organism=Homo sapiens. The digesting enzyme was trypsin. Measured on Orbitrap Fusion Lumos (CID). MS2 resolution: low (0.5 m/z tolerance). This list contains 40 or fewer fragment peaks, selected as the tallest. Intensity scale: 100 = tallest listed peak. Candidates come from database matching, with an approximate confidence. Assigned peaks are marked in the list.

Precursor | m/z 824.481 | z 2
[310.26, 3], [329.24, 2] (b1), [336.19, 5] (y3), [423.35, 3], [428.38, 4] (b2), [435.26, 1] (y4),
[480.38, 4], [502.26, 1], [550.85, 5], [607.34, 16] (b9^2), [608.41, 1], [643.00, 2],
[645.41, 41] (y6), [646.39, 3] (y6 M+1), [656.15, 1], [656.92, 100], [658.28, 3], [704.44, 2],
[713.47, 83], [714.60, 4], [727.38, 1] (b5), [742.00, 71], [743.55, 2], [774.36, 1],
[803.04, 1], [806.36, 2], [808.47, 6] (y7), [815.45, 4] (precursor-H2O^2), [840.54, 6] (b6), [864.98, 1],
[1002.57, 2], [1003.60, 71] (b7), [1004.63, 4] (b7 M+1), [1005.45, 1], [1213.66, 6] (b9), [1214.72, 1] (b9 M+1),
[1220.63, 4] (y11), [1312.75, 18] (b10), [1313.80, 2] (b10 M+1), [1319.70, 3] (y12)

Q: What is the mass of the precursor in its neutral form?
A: 1646.947 Da, from (m/z − 1.00728) × 2.

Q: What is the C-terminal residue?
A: Phenylalanine (F).

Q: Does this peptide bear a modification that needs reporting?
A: Yes, it carries a TMT 6/10/11-plex tag on the N-terminus.

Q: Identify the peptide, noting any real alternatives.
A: (tmt)-VVPSDLYPLVLGF
Estimated probability: 99%